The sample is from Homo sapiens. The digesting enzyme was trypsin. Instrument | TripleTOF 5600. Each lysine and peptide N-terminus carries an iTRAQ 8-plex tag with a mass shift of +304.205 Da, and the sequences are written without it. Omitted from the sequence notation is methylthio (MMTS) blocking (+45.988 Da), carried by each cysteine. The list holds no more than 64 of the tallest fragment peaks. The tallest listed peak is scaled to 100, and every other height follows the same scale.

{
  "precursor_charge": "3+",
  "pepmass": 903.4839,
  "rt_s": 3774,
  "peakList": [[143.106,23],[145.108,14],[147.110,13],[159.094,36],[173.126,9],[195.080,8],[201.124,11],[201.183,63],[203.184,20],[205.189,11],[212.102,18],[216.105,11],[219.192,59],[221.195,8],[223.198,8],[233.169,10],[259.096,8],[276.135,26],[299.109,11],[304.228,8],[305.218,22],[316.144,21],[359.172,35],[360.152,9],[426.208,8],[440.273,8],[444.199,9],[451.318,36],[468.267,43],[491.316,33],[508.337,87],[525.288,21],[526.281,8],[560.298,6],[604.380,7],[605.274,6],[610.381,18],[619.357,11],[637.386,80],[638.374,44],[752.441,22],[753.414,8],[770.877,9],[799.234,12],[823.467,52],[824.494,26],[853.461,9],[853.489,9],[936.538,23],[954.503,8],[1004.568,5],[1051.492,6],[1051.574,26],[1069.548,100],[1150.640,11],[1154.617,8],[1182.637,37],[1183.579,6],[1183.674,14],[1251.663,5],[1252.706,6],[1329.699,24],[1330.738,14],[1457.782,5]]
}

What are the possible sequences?
#1 YGINTTDIFQTVDLWEGK (0.99)

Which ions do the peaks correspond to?
451.318: y1; 508.337: y2; 637.386: y3; 823.467: y4; 936.538: y5; 1051.574: y6; 526.281: y6²⁺; 1150.640: y7; 468.267: b1; 525.288: b2; 638.374: b3; 853.461: b5; 954.503: b6; 1069.548: b7; 1182.637: b8; 1329.699: b9; 1457.782: b10; 491.316: y2-NH3; 440.273: a1; 610.381: a3; 201.124: int TV; 276.135: int FQ; 159.094: immonium W

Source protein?
Transgelin-2 (TAGLN2, P37802), residues 103 to 120.

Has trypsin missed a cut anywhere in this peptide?
Zero missed sites.